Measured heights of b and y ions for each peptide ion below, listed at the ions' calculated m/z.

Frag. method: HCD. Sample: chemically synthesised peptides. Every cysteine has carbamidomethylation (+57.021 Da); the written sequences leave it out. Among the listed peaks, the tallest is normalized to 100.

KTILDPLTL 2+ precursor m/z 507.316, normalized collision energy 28
(132.102, 41) "y(1)+"
(230.150, 3) "b(2)+"
(233.150, 91) "y(2)+"
(334.703, 12) "b(6)++"
(343.234, 4) "b(3)+"
(391.245, 2) "b(7)++"
(441.768, 18) "b(8)++"
(443.286, 11) "y(4)+"
(456.318, 12) "b(4)+"
(558.313, 4) "y(5)+"
(571.345, 55) "b(5)+"
(668.398, 27) "b(6)+"
(781.482, 100) "b(7)+"
(882.529, 37) "b(8)+"

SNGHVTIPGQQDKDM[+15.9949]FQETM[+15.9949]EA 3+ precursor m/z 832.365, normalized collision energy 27
(219.098, 11) "y(2)+"
(366.133, 38) "y(3)+"
(396.163, 13) "b(4)+"
(467.181, 19) "y(4)+"
(495.231, 27) "b(5)+"
(496.251, 6) "b(10)++"
(560.281, 5) "b(11)++"
(596.279, 18) "b(6)+"
(709.363, 100) "b(7)+"
(724.282, 4) "y(6)+"
(739.355, 12) "b(14)++"
(812.873, 24) "b(15)++"
(863.437, 5) "b(9)+"
(886.407, 21) "b(16)++"
(893.867, 10) "y(15)++"
(950.436, 32) "b(17)++"
(991.496, 8) "b(10)+"
(1014.958, 40) "b(18)++"
(1065.481, 19) "b(19)++"
(1119.554, 6) "b(11)+"
(1138.999, 9) "b(20)++"
(1234.581, 4) "b(12)+"

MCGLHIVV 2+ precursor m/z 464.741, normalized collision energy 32
(118.086, 21) "y(1)+"
(217.155, 20) "y(2)+"
(292.078, 11) "b(2)+"
(300.125, 36) "b(5)++"
(349.100, 8) "b(3)+"
(356.667, 15) "b(6)++"
(399.221, 3) "y(7)++"
(462.184, 8) "b(4)+"
(467.298, 8) "y(4)+"
(599.243, 100) "b(5)+"
(637.403, 7) "y(6)+"
(712.327, 23) "b(6)+"
(797.434, 20) "y(7)+"
(811.395, 3) "b(7)+"

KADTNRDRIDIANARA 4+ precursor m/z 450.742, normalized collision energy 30
(315.166, 1) "b(3)+"
(395.871, 5) "b(10)+++"
(431.236, 5) "y(4)+"
(495.934, 15) "y(13)+++"
(500.288, 1) "y(9)++"
(502.273, 3) "y(5)+"
(534.276, 23) "y(14)+++"
(557.956, 100) "y(15)+++"
(615.357, 9) "y(6)+"

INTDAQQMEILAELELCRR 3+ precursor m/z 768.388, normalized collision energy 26
(175.119, 1) "y(1)+"
(228.134, 38) "b(2)+"
(329.182, 8) "b(3)+"
(423.734, 1) "y(6)++"
(444.209, 5) "b(4)+"
(515.246, 3) "b(5)+"
(580.316, 1) "y(9)++"
(636.858, 3) "y(10)++"
(643.305, 2) "b(6)+"
(701.380, 7) "y(11)++"
(766.900, 23) "y(12)++"
(771.363, 1) "b(7)+"
(830.929, 32) "y(13)++"
(894.958, 42) "y(14)++"
(930.477, 48) "y(15)++"
(987.990, 47) "y(16)++"
(1038.514, 100) "y(17)++"
(1095.536, 29) "y(18)++"

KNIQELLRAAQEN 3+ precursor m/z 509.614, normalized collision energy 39
(133.061, 100) "y(1)+"
(242.648, 1) "b(4)++"
(243.145, 13) "b(2)+"
(262.103, 3) "y(2)+"
(307.169, 1) "b(5)++"
(356.229, 16) "b(3)+"
(484.288, 8) "b(4)+"
(498.303, 13) "b(8)++"
(533.822, 13) "b(9)++"
(569.341, 20) "b(10)++"
(613.330, 15) "b(5)+"
(633.370, 14) "b(11)++"
(688.337, 2) "y(6)+"
(697.891, 3) "b(12)++"
(726.414, 4) "b(6)+"
(801.421, 2) "y(7)+"
(839.499, 2) "b(7)+"
(995.600, 5) "b(8)+"

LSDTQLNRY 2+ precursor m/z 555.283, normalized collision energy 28
(182.081, 12) "y(1)+"
(201.123, 39) "b(2)+"
(316.150, 13) "b(3)+"
(338.182, 12) "y(2)+"
(347.188, 2) "y(5)++"
(397.711, 4) "y(6)++"
(417.198, 12) "b(4)+"
(452.225, 49) "y(3)+"
(455.225, 2) "y(7)++"
(464.746, 5) "b(8)++"
(498.741, 3) "y(8)++"
(545.257, 13) "b(5)+"
(565.309, 68) "y(4)+"
(658.341, 6) "b(6)+"
(693.368, 49) "y(5)+"
(772.384, 1) "b(7)+"
(794.416, 56) "y(6)+"
(909.442, 100) "y(7)+"
(928.485, 4) "b(8)+"
(996.474, 95) "y(8)+"

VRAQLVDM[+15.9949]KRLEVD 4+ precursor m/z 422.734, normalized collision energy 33
(128.592, 2) "b(2)++"
(134.045, 45) "y(1)+"
(228.140, 8) "b(4)++"
(233.113, 12) "y(2)+"
(256.177, 21) "b(2)+"
(284.682, 2) "b(5)++"
(327.214, 16) "b(3)+"
(380.222, 2) "y(6)++"
(391.730, 1) "b(7)++"
(453.739, 19) "y(7)++"
(455.272, 100) "b(4)+"
(485.942, 4) "b(12)+++"
(511.253, 29) "y(8)++"
(529.295, 13) "b(9)++"
(530.287, 5) "y(13)+++"
(560.787, 31) "y(9)++"
(568.357, 44) "b(5)+"
(617.329, 11) "y(10)++"
(631.341, 8) "y(5)+"
(667.425, 3) "b(6)+"
(728.409, 7) "b(12)++"
(759.436, 9) "y(6)+"
(782.452, 8) "b(7)+"
(906.471, 3) "y(7)+"
(1021.498, 5) "y(8)+"

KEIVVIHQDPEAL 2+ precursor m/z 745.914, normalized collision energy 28
(132.102, 13) "y(1)+"
(203.139, 20) "y(2)+"
(258.145, 18) "b(2)+"
(332.182, 2) "y(3)+"
(371.229, 33) "b(3)+"
(429.234, 100) "y(4)+"
(470.297, 31) "b(4)+"
(531.801, 36) "b(9)++"
(544.261, 13) "y(5)+"
(569.366, 42) "b(5)+"
(580.327, 7) "b(10)++"
(644.848, 76) "b(11)++"
(672.320, 18) "y(6)+"
(680.367, 82) "b(12)++"
(682.450, 47) "b(6)+"
(809.379, 58) "y(7)+"
(819.509, 24) "b(7)+"
(922.463, 27) "y(8)+"
(947.567, 13) "b(8)+"
(1021.531, 22) "y(9)+"
(1062.594, 67) "b(9)+"
(1120.600, 18) "y(10)+"
(1233.684, 16) "y(11)+"
(1288.690, 4) "b(11)+"
(1362.726, 7) "y(12)+"